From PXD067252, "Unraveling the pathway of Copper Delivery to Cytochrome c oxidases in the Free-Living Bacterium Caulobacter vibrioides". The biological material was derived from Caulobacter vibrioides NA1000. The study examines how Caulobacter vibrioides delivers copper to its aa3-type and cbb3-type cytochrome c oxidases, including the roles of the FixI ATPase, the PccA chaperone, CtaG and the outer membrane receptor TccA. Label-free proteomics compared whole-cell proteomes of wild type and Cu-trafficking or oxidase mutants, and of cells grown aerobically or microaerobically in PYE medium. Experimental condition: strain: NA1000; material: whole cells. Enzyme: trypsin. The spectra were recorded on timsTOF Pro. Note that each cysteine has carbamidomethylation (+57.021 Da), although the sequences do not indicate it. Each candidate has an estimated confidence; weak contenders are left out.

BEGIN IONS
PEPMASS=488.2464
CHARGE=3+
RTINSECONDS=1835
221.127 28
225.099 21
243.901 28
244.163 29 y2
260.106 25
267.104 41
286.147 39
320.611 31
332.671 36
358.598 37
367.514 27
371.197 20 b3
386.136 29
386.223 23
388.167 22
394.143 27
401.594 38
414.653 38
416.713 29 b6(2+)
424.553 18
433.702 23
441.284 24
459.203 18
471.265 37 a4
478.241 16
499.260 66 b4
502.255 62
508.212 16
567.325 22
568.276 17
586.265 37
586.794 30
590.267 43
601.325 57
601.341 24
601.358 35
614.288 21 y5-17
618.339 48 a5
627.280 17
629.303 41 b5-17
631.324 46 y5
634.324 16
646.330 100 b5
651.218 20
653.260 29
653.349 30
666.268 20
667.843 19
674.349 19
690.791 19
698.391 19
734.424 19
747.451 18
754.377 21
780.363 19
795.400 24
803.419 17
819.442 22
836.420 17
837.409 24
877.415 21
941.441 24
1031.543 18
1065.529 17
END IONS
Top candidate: VRDQFWQVCPK
ID confidence: 99%
Alternative assignments: none found
Mods: only the fixed ones
Chemical formula: C66H99N19O17S
Matched intensity: 24%
Cleavages seen: 5 of 10
Protein match: Glutamate synthase [NADPH] large chain (gltB, A0A0H3CDU5)
Protein positions: 1478-1488